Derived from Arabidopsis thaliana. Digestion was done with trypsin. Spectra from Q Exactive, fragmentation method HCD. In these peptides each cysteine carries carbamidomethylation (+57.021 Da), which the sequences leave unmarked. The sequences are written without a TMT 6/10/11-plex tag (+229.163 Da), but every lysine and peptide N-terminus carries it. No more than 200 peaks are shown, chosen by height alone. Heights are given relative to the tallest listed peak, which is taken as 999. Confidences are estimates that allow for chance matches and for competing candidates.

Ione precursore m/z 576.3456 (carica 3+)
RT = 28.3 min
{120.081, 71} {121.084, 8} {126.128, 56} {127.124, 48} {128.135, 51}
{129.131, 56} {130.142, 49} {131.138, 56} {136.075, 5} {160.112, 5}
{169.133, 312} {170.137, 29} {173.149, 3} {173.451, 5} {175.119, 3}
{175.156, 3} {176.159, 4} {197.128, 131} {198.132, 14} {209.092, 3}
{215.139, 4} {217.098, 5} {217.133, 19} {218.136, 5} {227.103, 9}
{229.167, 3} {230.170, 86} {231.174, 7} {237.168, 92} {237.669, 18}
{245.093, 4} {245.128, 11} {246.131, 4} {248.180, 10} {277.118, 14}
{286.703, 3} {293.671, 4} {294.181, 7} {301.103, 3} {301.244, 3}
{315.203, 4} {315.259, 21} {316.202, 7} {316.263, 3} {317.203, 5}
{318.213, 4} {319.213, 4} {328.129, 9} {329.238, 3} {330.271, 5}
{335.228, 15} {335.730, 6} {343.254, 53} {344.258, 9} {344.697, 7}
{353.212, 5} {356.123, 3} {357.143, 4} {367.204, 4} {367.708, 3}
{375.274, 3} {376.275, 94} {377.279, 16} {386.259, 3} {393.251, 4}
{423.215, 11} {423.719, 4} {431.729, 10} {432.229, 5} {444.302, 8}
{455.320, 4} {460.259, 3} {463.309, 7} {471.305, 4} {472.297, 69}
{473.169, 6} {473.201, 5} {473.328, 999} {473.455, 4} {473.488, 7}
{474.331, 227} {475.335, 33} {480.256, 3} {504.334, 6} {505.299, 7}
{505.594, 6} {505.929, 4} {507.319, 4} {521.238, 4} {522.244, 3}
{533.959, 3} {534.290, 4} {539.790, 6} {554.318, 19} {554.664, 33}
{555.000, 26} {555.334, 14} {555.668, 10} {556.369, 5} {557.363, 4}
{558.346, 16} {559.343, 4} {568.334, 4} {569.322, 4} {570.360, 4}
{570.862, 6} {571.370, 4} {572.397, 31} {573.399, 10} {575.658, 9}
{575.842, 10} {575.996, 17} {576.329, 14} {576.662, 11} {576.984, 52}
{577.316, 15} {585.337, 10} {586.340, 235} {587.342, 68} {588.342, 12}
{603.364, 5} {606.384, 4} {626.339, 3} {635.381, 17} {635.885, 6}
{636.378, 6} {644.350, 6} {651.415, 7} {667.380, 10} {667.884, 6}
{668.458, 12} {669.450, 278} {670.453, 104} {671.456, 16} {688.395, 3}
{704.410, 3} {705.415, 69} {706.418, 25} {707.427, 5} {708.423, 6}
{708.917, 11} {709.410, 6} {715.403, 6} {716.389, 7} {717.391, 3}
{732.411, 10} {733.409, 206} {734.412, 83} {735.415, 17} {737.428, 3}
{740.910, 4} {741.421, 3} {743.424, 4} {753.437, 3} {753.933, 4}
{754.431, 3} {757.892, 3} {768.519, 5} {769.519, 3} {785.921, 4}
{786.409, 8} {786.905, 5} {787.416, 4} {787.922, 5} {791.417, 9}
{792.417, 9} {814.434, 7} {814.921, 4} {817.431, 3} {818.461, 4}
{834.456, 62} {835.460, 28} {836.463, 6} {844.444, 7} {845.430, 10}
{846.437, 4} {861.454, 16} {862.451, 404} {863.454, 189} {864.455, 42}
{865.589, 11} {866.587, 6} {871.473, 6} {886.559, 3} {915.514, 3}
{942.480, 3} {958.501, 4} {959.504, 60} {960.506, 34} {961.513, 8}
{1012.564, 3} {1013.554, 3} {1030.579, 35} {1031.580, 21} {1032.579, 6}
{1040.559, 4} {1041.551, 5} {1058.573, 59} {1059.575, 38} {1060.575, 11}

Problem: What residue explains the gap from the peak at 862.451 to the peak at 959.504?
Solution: Gap 97.053: proline (P), residue mass 97.053.

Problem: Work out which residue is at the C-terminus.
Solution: That is lysine (K).

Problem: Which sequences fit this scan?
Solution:
* IENFEPVPVPK | strong

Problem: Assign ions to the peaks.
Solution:
473.328 → y2
862.451 → b5
169.133 → int PV-CO
669.450 → y4
586.340 → b3
474.331 → y2 M+1
733.409 → b4
863.454 → b5 M+1
197.128 → int PV
670.453 → y4 M+1
376.275 → y1
237.168 → y2^2+
230.170 → cleaved tag
734.412 → b4 M+1
120.081 → imm(F)
705.415 → a4
472.297 → b2
587.342 → b3 M+1
834.456 → a5
959.504 → b6
1058.573 → b7
126.128 → reporter
131.138 → reporter
129.131 → reporter
343.254 → b1
128.135 → reporter
130.142 → reporter
127.124 → reporter
864.455 → b5 M+2
1059.575 → b7 M+1
1030.579 → a7
960.506 → b6 M+1
475.335 → y2 M+2
572.397 → y3
170.137 → int PV-CO M+1
835.460 → a5 M+1
706.418 → a4 M+1
1031.580 → a7 M+1
315.259 → a1
237.669 → y2^2+ M+1
735.415 → b4 M+2
671.456 → y4 M+2
558.346 → a3
377.279 → y1 M+1
335.228 → y4^2+
198.132 → int PV M+1
277.118 → int FE
588.342 → b3 M+2
1060.575 → b7 M+2
845.430 → b5-NH3
573.399 → y3 M+1
344.258 → b1 M+1
227.103 → int EP
961.513 → b6 M+2
121.084 → imm(F) M+1
444.302 → a2
294.181 → int PVP
231.174 → cleaved tag M+1
844.444 → b5-H2O
836.463 → a5 M+2
335.730 → y4^2+ M+1
715.403 → b4-H2O
1032.579 → a7 M+2
707.427 → a4 M+2
1041.551 → b7-NH3
768.519 → y5
846.437 → b5-NH3 M+1
393.251 → int PVPV
568.334 → b3-H2O
455.320 → y2-H2O
1040.559 → b7-H2O
286.703 → y3^2+
316.263 → a1 M+1
209.092 → int EP-H2O
769.519 → y5 M+1
942.480 → b6-NH3

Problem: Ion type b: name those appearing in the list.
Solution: b1, b2, b3, b4, b5, b6 and b7.

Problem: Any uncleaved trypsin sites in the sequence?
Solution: Zero.